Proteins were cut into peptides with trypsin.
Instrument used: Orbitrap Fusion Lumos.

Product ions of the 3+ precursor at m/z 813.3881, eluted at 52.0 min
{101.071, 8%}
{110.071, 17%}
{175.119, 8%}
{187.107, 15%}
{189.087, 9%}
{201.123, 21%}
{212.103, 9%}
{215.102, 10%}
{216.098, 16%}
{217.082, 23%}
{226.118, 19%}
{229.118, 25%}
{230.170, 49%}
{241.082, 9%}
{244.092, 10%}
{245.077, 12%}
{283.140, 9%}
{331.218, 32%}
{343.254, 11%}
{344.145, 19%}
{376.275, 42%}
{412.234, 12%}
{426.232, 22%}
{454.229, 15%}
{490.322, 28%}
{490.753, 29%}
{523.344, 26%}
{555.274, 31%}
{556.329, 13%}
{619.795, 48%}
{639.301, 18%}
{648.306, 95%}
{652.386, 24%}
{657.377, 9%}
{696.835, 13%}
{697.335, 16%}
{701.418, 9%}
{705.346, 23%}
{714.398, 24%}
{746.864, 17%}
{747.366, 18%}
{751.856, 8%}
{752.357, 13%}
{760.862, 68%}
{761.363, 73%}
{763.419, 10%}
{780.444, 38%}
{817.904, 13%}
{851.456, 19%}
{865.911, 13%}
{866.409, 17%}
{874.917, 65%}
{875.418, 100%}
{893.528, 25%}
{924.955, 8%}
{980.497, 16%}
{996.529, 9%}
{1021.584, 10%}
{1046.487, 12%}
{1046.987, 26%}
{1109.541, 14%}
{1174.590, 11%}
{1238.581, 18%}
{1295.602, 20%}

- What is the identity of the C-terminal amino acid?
  Threonine [T].

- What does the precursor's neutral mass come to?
  2437.142 Da, obtained as 3 × (m/z − 1.00728).

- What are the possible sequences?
  [TMT6plex]-TPGATGHEEEGPQLDVEDLNT
Match confidence: 0.99

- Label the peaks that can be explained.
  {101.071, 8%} Imm-Q
{110.071, 17%} Imm-H
{175.119, 8%} ?
{187.107, 15%} internal DV-CO
{189.087, 9%} ?
{201.123, 21%} internal LD-CO
{212.103, 9%} ?
{215.102, 10%} internal DV
{216.098, 16%} y2-H2O
{217.082, 23%} y2-NH3
{226.118, 19%} internal PQ
{229.118, 25%} internal LD
{230.170, 49%} tag ion
{241.082, 9%} ?
{244.092, 10%} ?
{245.077, 12%} internal ED
{283.140, 9%} internal GPQ
{331.218, 32%} b1
{343.254, 11%} ?
{344.145, 19%} internal DVE
{376.275, 42%} ?
{412.234, 12%} ?
{426.232, 22%} b7^2
{454.229, 15%} internal PQLD
{490.322, 28%} ?
{490.753, 29%} b8^2
{523.344, 26%} ?
{555.274, 31%} b9^2
{556.329, 13%} b4
{619.795, 48%} b10^2
{639.301, 18%} b11-H2O^2
{648.306, 95%} b11^2
{652.386, 24%} ?
{657.377, 9%} b5
{696.835, 13%} b12^2
{697.335, 16%} b12^2 M+1
{701.418, 9%} ?
{705.346, 23%} ?
{714.398, 24%} b6
{746.864, 17%} ?
{747.366, 18%} ?
{751.856, 8%} b13-H2O^2
{752.357, 13%} b13-H2O^2 M+1
{760.862, 68%} b13^2
{761.363, 73%} b13^2 M+1
{763.419, 10%} ?
{780.444, 38%} ?
{817.904, 13%} ?
{851.456, 19%} b7
{865.911, 13%} b15-H2O^2
{866.409, 17%} b15-NH3^2
{874.917, 65%} b15^2
{875.418, 100%} b15^2 M+1
{893.528, 25%} ?
{924.955, 8%} ?
{980.497, 16%} b8
{996.529, 9%} ?
{1021.584, 10%} ?
{1046.487, 12%} ?
{1046.987, 26%} ?
{1109.541, 14%} b9
{1174.590, 11%} ?
{1238.581, 18%} b10
{1295.602, 20%} b11

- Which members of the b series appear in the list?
  b1, b4, b5, b6, b7, b8, b9, b10, b11, b12, b13 and b15.

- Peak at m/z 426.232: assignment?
  The ion b7^2 accounts for m/z 426.232: the first 7 residues (TPGATGH), charge 2+.